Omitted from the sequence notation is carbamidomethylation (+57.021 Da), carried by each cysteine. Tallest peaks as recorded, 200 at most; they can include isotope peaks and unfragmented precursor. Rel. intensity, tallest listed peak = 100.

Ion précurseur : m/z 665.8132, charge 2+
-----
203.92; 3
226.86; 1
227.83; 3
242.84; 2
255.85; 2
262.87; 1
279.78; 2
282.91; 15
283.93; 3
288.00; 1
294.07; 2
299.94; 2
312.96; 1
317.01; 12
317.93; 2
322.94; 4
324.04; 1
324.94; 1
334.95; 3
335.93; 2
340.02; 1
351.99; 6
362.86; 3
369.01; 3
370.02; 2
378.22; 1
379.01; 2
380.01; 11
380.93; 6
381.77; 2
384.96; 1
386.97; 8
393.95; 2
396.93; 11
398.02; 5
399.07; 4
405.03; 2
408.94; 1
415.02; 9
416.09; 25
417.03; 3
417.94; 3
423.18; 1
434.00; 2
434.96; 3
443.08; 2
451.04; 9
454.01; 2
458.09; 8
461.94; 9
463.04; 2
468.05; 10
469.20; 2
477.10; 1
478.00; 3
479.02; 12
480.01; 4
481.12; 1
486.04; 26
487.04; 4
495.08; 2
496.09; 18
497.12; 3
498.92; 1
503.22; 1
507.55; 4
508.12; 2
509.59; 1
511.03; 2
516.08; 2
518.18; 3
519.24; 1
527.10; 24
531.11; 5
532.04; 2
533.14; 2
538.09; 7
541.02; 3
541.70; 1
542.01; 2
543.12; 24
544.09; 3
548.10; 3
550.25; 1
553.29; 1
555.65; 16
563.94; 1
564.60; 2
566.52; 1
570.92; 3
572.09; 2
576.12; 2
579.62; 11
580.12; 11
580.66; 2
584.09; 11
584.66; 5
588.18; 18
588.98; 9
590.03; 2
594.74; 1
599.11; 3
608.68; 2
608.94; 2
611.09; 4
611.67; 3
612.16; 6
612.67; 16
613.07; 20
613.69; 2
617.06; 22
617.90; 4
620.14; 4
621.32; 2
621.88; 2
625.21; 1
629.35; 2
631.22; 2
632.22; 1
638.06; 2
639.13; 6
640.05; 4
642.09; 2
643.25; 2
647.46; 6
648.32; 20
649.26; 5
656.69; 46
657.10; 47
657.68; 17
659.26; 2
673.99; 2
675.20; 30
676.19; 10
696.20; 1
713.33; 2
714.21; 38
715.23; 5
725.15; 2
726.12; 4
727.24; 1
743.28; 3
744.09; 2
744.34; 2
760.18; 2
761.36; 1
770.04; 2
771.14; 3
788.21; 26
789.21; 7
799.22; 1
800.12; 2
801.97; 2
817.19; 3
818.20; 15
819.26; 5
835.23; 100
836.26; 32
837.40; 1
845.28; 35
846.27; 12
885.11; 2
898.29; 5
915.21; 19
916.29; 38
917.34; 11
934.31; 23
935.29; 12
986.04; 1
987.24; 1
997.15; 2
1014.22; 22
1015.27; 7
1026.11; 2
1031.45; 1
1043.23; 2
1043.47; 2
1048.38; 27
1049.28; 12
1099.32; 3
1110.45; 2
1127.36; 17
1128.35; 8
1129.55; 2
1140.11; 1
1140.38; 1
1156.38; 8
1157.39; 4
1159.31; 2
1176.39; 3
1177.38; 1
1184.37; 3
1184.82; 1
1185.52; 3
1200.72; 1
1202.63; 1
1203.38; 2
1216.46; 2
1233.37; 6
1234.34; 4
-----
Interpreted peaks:
* 317.01 = y3 +LGK
* 543.12 = y5 +PE
* 714.21 = y7 +GN
* 845.28 = y8 +M
* 916.29 = y9 +A
* 527.10 = y10(2+) +H
* 555.65 = y11(2+) +G
* 415.02 = b4
* 486.04 = b5 +A
* 617.06 = b6 +M
* 788.21 = b8 +GN
* 1014.22 = b10 +PE
* 1127.36 = b11 +L
* 1184.37 = b12 +G
* 639.13 = y6-H2O
* 898.29 = y9-H2O
* 396.93 = b4-H2O
* 468.05 = b5-H2O
* 599.11 = b6-H2O
* 771.14 = b8-NH3
* 386.97 = a4
* 458.09 = a5
* 1099.32 = a11
* 1156.38 = a12
* 656.69 = p-H2O(2+)
* 469.20 = b5-H2O+i
* 487.04 = b5+i
* 544.09 = y5+i
* 617.90 = b6+i
* 715.23 = y7+i
* 789.21 = b8+i
* 846.27 = y8+i
* 917.34 = y9+i
* 1015.27 = b10+i
* 1128.35 = b11+i
Proposed sequence: YGGHAMGNPELGK (confidence 99%)
Elemental formula: C57H87N17O18S
Monoisotopic mass: 1329.6136 Da
Precursor mass error: -1.3 ppm
Intensity explained: 36%
Cleavages seen: 9 of 12
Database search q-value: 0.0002
Measured neutral mass: 1329.612 Da
Order not shown by the fragments: Y1-G2, G7-N8, P9-E10

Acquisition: Species of origin: Rhizobium cf. leguminosarum. Digested with trypsin. Mass spectrometer: LTQ Orbitrap Elite. Fragmentation method: CID. Low-resolution MS/MS; allow 0.5 m/z on fragment masses.